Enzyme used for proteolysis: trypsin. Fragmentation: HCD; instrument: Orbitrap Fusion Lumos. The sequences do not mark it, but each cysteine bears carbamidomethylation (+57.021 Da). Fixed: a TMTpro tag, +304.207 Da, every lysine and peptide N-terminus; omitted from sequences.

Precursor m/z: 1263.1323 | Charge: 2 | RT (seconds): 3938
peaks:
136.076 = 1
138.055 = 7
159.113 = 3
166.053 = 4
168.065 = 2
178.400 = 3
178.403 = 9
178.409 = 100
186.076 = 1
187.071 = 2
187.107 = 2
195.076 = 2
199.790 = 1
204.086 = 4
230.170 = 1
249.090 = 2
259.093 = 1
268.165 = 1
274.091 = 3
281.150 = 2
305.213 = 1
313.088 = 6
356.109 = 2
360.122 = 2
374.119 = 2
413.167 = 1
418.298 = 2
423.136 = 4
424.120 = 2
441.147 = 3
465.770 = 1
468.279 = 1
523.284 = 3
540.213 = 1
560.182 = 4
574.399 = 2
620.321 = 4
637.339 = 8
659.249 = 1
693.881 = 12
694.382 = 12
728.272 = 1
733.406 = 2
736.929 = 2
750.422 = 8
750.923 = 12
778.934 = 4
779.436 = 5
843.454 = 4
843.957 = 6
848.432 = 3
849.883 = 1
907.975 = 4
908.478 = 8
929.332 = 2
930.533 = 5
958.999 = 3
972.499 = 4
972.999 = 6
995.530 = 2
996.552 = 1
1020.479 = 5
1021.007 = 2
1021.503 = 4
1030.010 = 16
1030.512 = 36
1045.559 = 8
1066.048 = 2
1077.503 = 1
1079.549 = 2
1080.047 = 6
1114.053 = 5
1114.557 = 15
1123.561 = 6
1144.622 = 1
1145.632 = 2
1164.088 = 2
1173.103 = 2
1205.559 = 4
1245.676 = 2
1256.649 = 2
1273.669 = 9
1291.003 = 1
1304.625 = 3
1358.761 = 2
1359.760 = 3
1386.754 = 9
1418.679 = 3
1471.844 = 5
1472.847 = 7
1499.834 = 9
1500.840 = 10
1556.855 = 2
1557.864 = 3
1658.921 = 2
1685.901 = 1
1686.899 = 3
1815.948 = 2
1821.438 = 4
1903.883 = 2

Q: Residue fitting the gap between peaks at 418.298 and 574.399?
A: Observed difference: 156.101. Matching residue: arginine (R). Residue mass: 156.101.

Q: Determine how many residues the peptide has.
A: It has 20 residues.

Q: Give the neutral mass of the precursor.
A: M = (m/z − 1.00728) × 2 = 2524.250 Da.

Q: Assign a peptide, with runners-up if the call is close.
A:
- LRPSGDDVELIGEEEDVSVY | very strong

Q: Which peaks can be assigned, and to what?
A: 136.08 -> immonium Y, 281.15 -> y2, 305.21 -> whole tag, 356.11 -> internal EED-H2O, 374.12 -> internal EED, 418.30 -> b1, 574.40 -> b2, 693.88 -> b10^2, 694.38 -> b10^2 iso1, 750.42 -> b11^2, 750.92 -> b11^2 iso1, 778.93 -> b12^2, 779.44 -> b12^2 iso1, 843.45 -> b13^2, 843.96 -> b13^2 iso1, 907.98 -> b14^2, 908.48 -> b14^2 iso1, 930.53 -> b6, 972.50 -> b15^2, 973.00 -> b15^2 iso1, 1021.01 -> b16-H2O^2, 1021.50 -> b16-NH3^2, 1030.01 -> b16^2, 1030.51 -> b16^2 iso1, 1045.56 -> b7, 1079.55 -> b17^2, 1080.05 -> b17^2 iso1, 1114.05 -> b18-H2O^2, 1114.56 -> b18-NH3^2, 1144.62 -> b8, 1145.63 -> b8 iso1, 1164.09 -> b19-NH3^2, 1245.68 -> a9, 1256.65 -> b9-NH3, 1273.67 -> b9, 1358.76 -> a10, 1386.75 -> b10, 1471.84 -> a11, 1472.85 -> a11 iso1, 1499.83 -> b11, 1500.84 -> b11 iso1, 1556.86 -> b12, 1557.86 -> b12 iso1, 1685.90 -> b13